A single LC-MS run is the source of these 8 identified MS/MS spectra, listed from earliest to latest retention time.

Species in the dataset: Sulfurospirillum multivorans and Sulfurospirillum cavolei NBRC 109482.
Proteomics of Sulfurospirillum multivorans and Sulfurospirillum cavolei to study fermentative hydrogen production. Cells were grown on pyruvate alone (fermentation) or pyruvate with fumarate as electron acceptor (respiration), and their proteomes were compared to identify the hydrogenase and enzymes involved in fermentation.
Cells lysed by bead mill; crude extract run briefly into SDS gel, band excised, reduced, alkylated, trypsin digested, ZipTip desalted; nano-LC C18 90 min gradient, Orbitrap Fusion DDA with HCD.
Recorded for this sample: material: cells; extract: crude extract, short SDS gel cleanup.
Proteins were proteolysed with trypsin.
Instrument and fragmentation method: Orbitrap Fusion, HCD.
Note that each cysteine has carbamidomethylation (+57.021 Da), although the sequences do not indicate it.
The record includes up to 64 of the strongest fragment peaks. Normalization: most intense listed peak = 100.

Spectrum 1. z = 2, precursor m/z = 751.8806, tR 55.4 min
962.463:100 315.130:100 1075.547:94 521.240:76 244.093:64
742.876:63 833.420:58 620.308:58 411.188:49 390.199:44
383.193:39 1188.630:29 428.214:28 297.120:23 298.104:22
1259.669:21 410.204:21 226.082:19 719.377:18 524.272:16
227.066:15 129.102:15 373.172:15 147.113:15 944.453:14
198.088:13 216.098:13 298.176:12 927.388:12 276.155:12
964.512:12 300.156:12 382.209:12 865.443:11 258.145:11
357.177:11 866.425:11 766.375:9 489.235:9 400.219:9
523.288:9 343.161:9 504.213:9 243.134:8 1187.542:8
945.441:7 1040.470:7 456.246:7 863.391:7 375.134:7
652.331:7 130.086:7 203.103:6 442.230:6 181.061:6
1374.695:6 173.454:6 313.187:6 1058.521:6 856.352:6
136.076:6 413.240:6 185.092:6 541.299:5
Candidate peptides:
#1 QDALLENVVMNEK, firm, 99%
Ions assigned:
- y1, 147.113
- y2, 276.155
- y3, 390.199
- y4, 521.240
- y5, 620.308
- y6, 719.377
- y7, 833.420
- y8, 962.463
- y9, 1075.547
- y10, 1188.630
- y11, 1259.669
- y12, 1374.695
- b2, 244.093
- b3, 315.130
- b4, 428.214
- b5, 541.299
- y1-H2O, 129.102
- y1-NH3, 130.086
- y2-H2O, 258.145
- y3-NH3, 373.172
- y4-NH3, 504.213
- y8-H2O, 944.453
- y8-NH3, 945.441
- y9-NH3, 1058.521
- b2-H2O, 226.082
- b2-NH3, 227.066
- b3-H2O, 297.120
- b3-NH3, 298.104
- b4-H2O, 410.204
- b4-NH3, 411.188
- b5-H2O, 523.288
- b5-NH3, 524.272
- b6-H2O, 652.331
- b7-H2O, 766.375
- b8-H2O, 865.443
- b8-NH3, 866.425
- b9-H2O, 964.512
- a2, 216.098
- a4, 400.219
- prec-H2O 2+, 742.876
- internal-LE, 243.134
- internal-DAL, 300.156
- internal-NVV, 313.187
- internal-ENV, 343.161
- internal-LEN, 357.177
- internal-MNE, 375.134
- internal-DALL, 413.240
- internal-ENVV, 442.230
- internal-LENV, 456.246

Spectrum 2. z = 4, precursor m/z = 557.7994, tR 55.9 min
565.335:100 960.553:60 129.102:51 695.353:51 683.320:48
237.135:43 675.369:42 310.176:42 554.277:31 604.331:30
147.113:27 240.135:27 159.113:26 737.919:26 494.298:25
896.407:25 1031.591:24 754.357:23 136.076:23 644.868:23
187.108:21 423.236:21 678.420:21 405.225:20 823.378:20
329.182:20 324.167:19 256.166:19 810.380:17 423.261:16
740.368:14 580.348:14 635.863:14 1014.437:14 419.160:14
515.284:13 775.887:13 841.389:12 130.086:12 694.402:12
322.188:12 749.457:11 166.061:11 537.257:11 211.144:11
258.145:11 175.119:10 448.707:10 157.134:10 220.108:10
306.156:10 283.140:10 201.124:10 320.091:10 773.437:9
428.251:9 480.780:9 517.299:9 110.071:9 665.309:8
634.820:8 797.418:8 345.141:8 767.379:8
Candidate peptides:
#1 VHSVMEASVEKAPNAIAALYK, firm, 99%
Ions assigned:
- y1, 147.113
- y2, 310.176
- y3, 423.261
- y4, 494.298
- y5, 565.335
- y6, 678.420
- y7, 749.457
- y9, 960.553
- y9 2+, 480.780
- y10, 1031.591
- y11 2+, 580.348
- y12 2+, 644.868
- y13 2+, 694.402
- y14 2+, 737.919
- y15 2+, 773.437
- b2, 237.135
- b3, 324.167
- b4, 423.236
- b5, 554.277
- b6, 683.320
- b7, 754.357
- b8, 841.389
- b12 2+, 634.820
- b14 2+, 740.368
- b15 2+, 775.887
- y1-H2O, 129.102
- y1-NH3, 130.086
- y12-H2O 2+, 635.863
- b3-H2O, 306.156
- b4-H2O, 405.225
- b6-H2O, 665.309
- b8-H2O, 823.378
- b15-NH3 2+, 767.379
- internal-SV-CO, 159.113
- internal-SV, 187.108
- internal-EK-H2O, 240.135
- internal-AIA, 256.166
- internal-EK, 258.145
- internal-APN, 283.140
- internal-EKA, 329.182
- internal-MEAS, 419.160
- internal-VEKA, 428.251
- H immonium, 110.071
- Y immonium, 136.076
Probably co-isolated: WHGVGPFDVASGEAIK, 3+, precursor 557.28. Ions: y5 517.299, b5 537.257, y6 604.331, y7 675.369, b8 896.407

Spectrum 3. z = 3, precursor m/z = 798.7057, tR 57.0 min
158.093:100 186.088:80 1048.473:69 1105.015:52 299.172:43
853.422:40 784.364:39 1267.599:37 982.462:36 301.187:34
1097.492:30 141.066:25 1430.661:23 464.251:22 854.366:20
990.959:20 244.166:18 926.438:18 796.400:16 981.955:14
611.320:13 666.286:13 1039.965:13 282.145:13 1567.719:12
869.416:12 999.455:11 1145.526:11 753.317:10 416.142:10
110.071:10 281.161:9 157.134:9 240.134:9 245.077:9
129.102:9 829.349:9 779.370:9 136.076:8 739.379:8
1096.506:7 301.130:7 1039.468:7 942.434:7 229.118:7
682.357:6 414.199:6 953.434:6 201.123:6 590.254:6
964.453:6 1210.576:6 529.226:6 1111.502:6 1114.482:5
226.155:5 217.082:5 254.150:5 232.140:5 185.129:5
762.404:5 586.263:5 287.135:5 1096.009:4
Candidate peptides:
#1 NALDENGIHYGIDEGGGAFYGPK, firm, 99%
Ions assigned:
- y2, 244.166
- y3, 301.187
- y4, 464.251
- y5, 611.320
- y6, 682.357
- y7, 739.379
- y8, 796.400
- y9, 853.422
- y10, 982.462
- y11, 1097.492
- y12, 1210.576
- y13, 1267.599
- y14, 1430.661
- y15, 1567.719
- y15 2+, 784.364
- y17 2+, 869.416
- y18 2+, 926.438
- y19 2+, 990.959
- y20 2+, 1048.473
- y21 2+, 1105.015
- b2, 186.088
- b3, 299.172
- b4, 414.199
- b9, 964.453
- y1-H2O, 129.102
- y2-H2O, 226.155
- y8-NH3, 779.370
- y19-H2O 2+, 981.955
- y20-H2O 2+, 1039.468
- y20-NH3 2+, 1039.965
- y21-H2O 2+, 1096.009
- y21-NH3 2+, 1096.506
- b3-H2O, 281.161
- b3-NH3, 282.145
- a2, 158.093
- internal-AL-CO, 157.134
- internal-AL, 185.129
- internal-LD-CO, 201.123
- internal-DE-CO, 217.082
- internal-LD, 229.118
- internal-DE, 245.077
- internal-HY, 301.130
- internal-DENG, 416.142
- H immonium, 110.071
- Y immonium, 136.076
Probably co-isolated: KYIDEIFSTGQGTVTYENDGR, 3+, precursor 798.38. Ions: y2 232.140, y5 590.254, y6 753.317, b6 762.404, y7 854.366, y8 953.434, y10 1111.502

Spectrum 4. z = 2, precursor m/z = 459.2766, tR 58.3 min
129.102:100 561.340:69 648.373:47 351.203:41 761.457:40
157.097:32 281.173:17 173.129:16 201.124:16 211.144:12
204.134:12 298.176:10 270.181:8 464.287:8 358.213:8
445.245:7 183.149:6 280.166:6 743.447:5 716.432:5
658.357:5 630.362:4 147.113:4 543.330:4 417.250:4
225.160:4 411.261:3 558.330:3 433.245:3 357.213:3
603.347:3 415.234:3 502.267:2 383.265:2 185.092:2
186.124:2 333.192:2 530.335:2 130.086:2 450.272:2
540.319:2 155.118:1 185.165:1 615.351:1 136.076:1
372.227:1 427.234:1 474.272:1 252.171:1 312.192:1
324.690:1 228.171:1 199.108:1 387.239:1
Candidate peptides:
#1 GVLSPLFGK, firm, 99%
Ions assigned:
- y1, 147.113
- y2, 204.134
- y3, 351.203
- y4, 464.287
- y5, 561.340
- y5 2+, 281.173
- y6, 648.373
- y6 2+, 324.690
- y7, 761.457
- b2, 157.097
- b3, 270.181
- b4, 357.213
- y1-NH3, 130.086
- y2-H2O, 186.124
- y3-H2O, 333.192
- y6-H2O, 630.362
- y7-H2O, 743.447
- y7-H2O 2+, 372.227
- b3-H2O, 252.171
- a2, 129.102
- prec-H2O 2+, 450.272
- internal-LS-CO, 173.129
- internal-PL-CO, 183.149
- internal-SP, 185.092
- internal-LS, 201.124
- internal-PL, 211.144
- internal-LSP-H2O, 280.166
- internal-LSP, 298.176
- internal-PLF, 358.213
- internal-LSPL, 411.261
- internal-PLFG, 415.234
- internal-SPLF, 445.245

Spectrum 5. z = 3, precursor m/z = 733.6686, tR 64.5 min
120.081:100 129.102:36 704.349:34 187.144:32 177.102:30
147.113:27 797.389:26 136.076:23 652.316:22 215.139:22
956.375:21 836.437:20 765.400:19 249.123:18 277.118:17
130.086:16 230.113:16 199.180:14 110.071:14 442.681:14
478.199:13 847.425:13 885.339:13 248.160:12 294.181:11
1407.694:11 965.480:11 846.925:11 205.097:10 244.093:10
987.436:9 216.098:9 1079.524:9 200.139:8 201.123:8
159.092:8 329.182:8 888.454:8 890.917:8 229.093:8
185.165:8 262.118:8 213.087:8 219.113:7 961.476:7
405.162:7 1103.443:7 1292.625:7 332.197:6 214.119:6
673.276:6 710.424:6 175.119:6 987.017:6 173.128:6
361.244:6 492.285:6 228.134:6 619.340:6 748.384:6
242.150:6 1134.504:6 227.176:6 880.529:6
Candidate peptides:
#1 QSGAYHEEAFNEALCMITK, firm, 99%
Ions assigned:
- y1, 147.113
- y2, 248.160
- y3, 361.244
- y4, 492.285
- y5, 652.316
- y6, 765.400
- y7, 836.437
- y8, 965.480
- y9, 1079.524
- b2, 216.098
- y1-H2O, 129.102
- y1-NH3, 130.086
- b8-NH3, 885.339
- b8-H2O 2+, 442.681
- b9-NH3, 956.375
- b9-H2O 2+, 478.199
- b10-NH3, 1103.443
- b12-H2O 2+, 673.276
- internal-IT-CO, 187.144
- internal-IT, 215.139
- internal-AF, 219.113
- internal-NE, 244.093
- internal-FN, 262.118
- internal-LCM, 405.162
- H immonium, 110.071
- F immonium, 120.081
- Y immonium, 136.076

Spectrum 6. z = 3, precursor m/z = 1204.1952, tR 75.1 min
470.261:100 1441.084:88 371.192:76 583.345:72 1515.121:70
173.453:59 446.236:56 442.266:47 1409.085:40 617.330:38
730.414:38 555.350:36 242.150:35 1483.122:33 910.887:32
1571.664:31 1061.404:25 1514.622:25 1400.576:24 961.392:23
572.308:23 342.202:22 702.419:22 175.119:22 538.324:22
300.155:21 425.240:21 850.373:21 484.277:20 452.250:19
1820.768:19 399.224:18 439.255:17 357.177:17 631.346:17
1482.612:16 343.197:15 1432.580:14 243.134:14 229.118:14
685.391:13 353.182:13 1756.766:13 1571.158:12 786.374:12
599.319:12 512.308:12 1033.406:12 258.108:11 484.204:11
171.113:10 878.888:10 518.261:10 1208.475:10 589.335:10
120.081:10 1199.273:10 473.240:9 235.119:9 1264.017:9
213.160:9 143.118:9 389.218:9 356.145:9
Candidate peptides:
#1 AGIEVLFPEEQSCCGIPHWGSGSFDM[Oxidation]AADAAER, good, 90%
Ions assigned:
- y1, 175.119
- y4, 446.236
- y8, 850.373
- y14, 1400.576
- y17, 1820.768
- y17 2+, 910.887
- y26 2+, 1441.084
- y27 2+, 1514.622
- y28 2+, 1571.158
- b3, 242.150
- b4, 371.192
- b5, 470.261
- b6, 583.345
- b7, 730.414
- y8-CH4SO, 786.374
- y17-CH4SO, 1756.766
- y17-CH4SO 2+, 878.888
- y26-CH4SO 2+, 1409.085
- y26-NH3 2+, 1432.580
- y27-CH4SO 2+, 1482.612
- b4-H2O, 353.182
- b5-H2O, 452.250
- a4, 343.197
- a5, 442.266
- a6, 555.350
- a7, 702.419
- internal-GI-CO, 143.118
- internal-GI, 171.113
- internal-VL, 213.160
- internal-EV, 229.118
- internal-PH, 235.119
- internal-IE, 243.134
- internal-EQ, 258.108
- internal-GIE, 300.155
- internal-IEV, 342.202
- internal-PEE, 356.145
- internal-GIEV, 399.224
- internal-PEEQ, 484.204
- F immonium, 120.081
- y27-CH4SO 2+ isotope, 1483.122
- y27 2+ isotope, 1515.121
- y28 2+ isotope, 1571.664

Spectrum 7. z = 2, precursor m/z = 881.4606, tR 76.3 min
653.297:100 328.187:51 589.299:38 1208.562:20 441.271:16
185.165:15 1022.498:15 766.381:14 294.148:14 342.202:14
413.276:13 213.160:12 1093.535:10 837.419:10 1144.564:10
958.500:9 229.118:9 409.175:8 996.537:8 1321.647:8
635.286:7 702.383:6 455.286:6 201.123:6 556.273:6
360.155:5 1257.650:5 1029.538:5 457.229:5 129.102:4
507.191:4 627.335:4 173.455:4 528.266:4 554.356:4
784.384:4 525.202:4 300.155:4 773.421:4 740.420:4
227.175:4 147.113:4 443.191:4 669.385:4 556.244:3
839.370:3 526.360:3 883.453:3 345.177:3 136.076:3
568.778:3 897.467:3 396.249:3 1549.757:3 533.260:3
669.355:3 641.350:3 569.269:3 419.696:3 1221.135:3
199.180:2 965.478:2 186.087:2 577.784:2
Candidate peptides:
#1 LVDLLDAGQALPFDM[Oxidation]K, firm, 99%
Ions assigned:
- y1, 147.113
- y2, 294.148
- y3, 409.175
- y4, 556.244
- y5, 653.297
- y6, 766.381
- y7, 837.419
- y8, 965.478
- y9, 1022.498
- y10, 1093.535
- y11, 1208.562
- y12, 1321.647
- y14, 1549.757
- b2, 213.160
- b3, 328.187
- b4, 441.271
- b5, 554.356
- b6, 669.385
- b7, 740.420
- b10, 996.537
- y1-H2O, 129.102
- y3-CH4SO, 345.177
- y5-CH4SO, 589.299
- y5-H2O, 635.286
- y6-CH4SO, 702.383
- y7-CH4SO, 773.421
- y9-CH4SO, 958.500
- y10-CH4SO, 1029.538
- y11-CH4SO, 1144.564
- y12-CH4SO, 1257.650
- a2, 185.165
- a4, 413.276
- a5, 526.360
- internal-GQ, 186.087
- internal-LL-CO, 199.180
- internal-DL-CO, 201.123
- internal-LL, 227.175
- internal-DL, 229.118
- internal-LDA, 300.155
- internal-DLL, 342.202
- internal-PFD, 360.155
- internal-DLLD, 457.229
- internal-PFDM[Oxidation], 507.191

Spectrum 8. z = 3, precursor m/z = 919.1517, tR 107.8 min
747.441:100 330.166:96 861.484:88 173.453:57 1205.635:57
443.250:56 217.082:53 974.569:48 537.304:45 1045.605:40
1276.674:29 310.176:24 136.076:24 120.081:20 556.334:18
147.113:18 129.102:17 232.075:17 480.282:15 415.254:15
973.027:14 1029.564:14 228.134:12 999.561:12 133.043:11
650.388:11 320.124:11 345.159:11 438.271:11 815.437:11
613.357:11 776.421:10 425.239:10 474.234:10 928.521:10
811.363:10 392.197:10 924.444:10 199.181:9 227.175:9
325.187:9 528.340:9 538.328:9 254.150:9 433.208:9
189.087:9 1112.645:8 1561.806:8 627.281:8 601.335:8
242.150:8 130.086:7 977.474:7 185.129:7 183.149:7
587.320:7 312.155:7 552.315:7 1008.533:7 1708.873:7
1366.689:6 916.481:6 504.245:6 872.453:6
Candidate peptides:
#1 SEILLGYGTIFGDLACAINPIGGLYK, firm, 99%
Ions assigned:
- y1, 147.113
- y2, 310.176
- y4, 480.282
- y5, 537.304
- y6, 650.388
- y7, 747.441
- y8, 861.484
- y9, 974.569
- y10, 1045.605
- y11, 1205.635
- y12, 1276.674
- y15, 1561.806
- y16, 1708.873
- b2, 217.082
- b3, 330.166
- b4, 443.250
- b5, 556.334
- b6, 613.357
- b7, 776.421
- b13, 1366.689
- y1-H2O, 129.102
- y1-NH3, 130.086
- b3-H2O, 312.155
- b4-H2O, 425.239
- b5-H2O, 538.328
- b8-H2O, 815.437
- b9-H2O, 916.481
- b10-H2O, 1029.564
- a2, 189.087
- a4, 415.254
- a5, 528.340
- internal-LA, 185.129
- internal-IL-CO, 199.181
- internal-IL, 227.175
- internal-IN, 228.134
- internal-AC, 232.075
- internal-FGD, 320.124
- internal-INP, 325.187
- internal-LAC, 345.159
- internal-IFGD, 433.208
- internal-INPI, 438.271
- internal-PIGGLY, 601.335
- F immonium, 120.081
- C(cam) immonium, 133.043
- Y immonium, 136.076